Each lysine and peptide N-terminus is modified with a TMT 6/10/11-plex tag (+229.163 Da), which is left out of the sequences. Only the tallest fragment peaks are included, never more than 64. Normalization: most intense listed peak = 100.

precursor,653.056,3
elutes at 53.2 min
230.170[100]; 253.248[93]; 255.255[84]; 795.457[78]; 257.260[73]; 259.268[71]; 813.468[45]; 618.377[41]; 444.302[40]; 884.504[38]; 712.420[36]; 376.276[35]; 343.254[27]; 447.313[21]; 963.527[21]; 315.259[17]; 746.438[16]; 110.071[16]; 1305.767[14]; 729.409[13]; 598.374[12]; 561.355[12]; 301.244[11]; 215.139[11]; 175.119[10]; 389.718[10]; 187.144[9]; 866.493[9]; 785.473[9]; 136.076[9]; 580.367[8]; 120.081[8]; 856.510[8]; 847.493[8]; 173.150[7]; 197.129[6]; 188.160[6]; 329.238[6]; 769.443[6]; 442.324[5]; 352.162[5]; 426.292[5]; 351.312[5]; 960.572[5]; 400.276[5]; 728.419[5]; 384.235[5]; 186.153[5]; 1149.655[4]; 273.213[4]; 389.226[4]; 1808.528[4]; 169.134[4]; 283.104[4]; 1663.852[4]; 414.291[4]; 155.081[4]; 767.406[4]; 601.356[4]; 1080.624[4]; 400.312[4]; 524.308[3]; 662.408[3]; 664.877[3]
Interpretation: ITPGNTAITLQGNAK
Confidence in the match: confident
Other possibilities: none close
PTMs: only the fixed ones; Formula: C80[13C]8H151N21[15N]2O26; Intensity explained: 53%; Cleavages seen: 12 of 14; Stretches of unproven order: P3-G4, T9-L10
Identified fragments: 376.276: y1, 447.313: y2, 561.355: y3, 618.377: y4, 746.438: y5, 960.572: y7, 343.254: b1, 444.302: b2, 598.374: b4, 712.420: b5, 813.468: b6, 884.504: b7, 601.356: y4-NH3, 729.409: y5-NH3, 426.292: b2-H2O, 580.367: b4-H2O, 795.457: b6-H2O, 866.493: b7-H2O, 1080.624: b9-H2O, 315.259: a1, 785.473: a6, 856.510: a7, 155.081: internal PG, 187.144: internal IT-CO, 197.129: internal IT-H2O, 215.139: internal IT, 230.170: cleaved tag

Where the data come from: The sample was taken from Lathyrus oleraceus subsp. oleraceus. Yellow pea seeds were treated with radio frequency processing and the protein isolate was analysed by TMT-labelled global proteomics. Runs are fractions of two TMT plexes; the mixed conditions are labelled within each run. Sample conditions: material: seed protein isolate. Peptides were generated by digestion with trypsin. The data come from Q Exactive.